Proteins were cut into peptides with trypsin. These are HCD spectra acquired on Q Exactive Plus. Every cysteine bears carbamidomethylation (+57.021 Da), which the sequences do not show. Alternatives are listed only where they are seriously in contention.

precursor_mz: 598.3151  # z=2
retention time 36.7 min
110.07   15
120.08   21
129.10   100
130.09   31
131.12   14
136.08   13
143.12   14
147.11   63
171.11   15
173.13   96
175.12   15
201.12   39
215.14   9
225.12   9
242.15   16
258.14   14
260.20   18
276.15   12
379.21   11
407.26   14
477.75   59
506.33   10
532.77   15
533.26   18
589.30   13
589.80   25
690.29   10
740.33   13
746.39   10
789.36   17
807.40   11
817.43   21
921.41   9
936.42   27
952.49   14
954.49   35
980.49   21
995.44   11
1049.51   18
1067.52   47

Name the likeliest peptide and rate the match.
KSTEEDVFIK
Certainty: secure

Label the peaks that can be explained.
m/z 120.08: F immonium
m/z 129.10: y1-H2O
m/z 130.09: y1-NH3
m/z 147.11: y1
m/z 260.20: y2
m/z 407.26: y3
m/z 506.33: y4
m/z 589.80: prec-NH3++
m/z 690.29: b6
m/z 789.36: b7
m/z 936.42: b8
m/z 980.49: y8
m/z 1049.51: b9
m/z 1067.52: y9
Further peaks fit a co-eluting peptide: IQHAEDLIEK, 2+, precursor 598.32. Ions: b2 242.15, y2 276.15, b3 379.21, y6 746.39, b7 807.40, y7 817.43, y8 954.49